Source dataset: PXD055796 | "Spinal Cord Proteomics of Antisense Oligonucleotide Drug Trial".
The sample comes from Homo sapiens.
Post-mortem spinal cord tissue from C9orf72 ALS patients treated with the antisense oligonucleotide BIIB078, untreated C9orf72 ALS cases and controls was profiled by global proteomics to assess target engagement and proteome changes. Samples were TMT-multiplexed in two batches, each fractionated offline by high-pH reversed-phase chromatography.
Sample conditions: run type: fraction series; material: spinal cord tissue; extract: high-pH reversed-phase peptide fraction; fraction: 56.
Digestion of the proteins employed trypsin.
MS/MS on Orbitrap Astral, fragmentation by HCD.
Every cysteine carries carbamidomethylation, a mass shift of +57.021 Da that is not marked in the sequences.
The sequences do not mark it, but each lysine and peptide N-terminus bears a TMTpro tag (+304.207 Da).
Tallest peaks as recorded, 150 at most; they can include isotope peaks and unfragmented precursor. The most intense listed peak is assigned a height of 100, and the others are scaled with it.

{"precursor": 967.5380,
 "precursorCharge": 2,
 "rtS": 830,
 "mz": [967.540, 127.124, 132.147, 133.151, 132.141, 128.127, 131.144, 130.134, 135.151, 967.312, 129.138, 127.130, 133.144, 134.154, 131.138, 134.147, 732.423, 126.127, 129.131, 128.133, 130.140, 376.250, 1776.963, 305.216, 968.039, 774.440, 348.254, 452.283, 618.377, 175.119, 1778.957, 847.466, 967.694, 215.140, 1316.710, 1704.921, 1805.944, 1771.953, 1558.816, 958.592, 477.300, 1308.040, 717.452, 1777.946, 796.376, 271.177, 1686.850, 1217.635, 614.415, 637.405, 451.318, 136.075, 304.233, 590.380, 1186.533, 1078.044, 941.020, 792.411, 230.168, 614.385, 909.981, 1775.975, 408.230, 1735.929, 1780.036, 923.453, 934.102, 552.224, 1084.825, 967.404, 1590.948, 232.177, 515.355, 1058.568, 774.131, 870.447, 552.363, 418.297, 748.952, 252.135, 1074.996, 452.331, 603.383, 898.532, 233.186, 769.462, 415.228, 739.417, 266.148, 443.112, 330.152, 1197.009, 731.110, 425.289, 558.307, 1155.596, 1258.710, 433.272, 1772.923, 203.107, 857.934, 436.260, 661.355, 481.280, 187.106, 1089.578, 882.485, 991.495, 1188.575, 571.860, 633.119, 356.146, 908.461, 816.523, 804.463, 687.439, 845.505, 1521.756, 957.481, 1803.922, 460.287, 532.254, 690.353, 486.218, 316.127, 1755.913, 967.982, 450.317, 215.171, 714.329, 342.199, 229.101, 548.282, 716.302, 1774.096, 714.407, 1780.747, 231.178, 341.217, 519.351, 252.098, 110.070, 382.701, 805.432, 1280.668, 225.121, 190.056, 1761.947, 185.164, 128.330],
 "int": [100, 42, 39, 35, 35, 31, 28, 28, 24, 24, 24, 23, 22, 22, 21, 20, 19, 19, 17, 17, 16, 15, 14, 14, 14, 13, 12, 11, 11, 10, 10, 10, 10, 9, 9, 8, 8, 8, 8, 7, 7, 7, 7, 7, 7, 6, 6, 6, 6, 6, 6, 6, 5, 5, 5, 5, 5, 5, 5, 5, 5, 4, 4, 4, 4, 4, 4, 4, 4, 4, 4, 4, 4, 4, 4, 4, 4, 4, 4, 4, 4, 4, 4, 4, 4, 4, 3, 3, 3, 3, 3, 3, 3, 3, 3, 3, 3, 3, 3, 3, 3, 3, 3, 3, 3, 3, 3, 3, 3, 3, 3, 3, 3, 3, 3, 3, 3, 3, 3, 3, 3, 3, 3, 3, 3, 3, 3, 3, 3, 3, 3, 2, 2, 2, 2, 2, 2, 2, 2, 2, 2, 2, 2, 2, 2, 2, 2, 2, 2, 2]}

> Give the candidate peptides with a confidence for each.
AELVQLEDEITTLR
ID confidence: secure

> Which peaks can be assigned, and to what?
* 175.119 = y1
* 603.383 = y5
* 732.423 = y6
* 1089.578 = y9
* 1217.635 = y10
* 1316.710 = y11
* 1558.816 = y13
* 376.250 = b1
* 618.377 = b3
* 717.452 = b4
* 845.505 = b5
* 958.592 = b6
* 271.177 = y2-NH3
* 714.407 = y6-H2O
* 415.228 = y7-H2O^2
* 348.254 = a1
* 477.300 = a2
* 590.380 = a3
* 967.540 = precursor^2
* 341.217 = internal LVQ
* 486.218 = internal QLED
* 305.216 = intact tag
* 126.127 = reporter ion
* 127.124 = reporter ion
* 127.130 = reporter ion
* 128.127 = reporter ion
* 128.133 = reporter ion
* 129.131 = reporter ion
* 129.138 = reporter ion
* 130.134 = reporter ion
* 130.140 = reporter ion
* 131.138 = reporter ion
* 131.144 = reporter ion
* 132.141 = reporter ion
* 132.147 = reporter ion
* 133.144 = reporter ion
* 133.151 = reporter ion
* 134.147 = reporter ion
* 134.154 = reporter ion
* 135.151 = reporter ion
* 968.039 = precursor^2 M+1

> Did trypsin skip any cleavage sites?
It has none.

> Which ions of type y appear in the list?
y1, y5, y6, y9, y10, y11 and y13.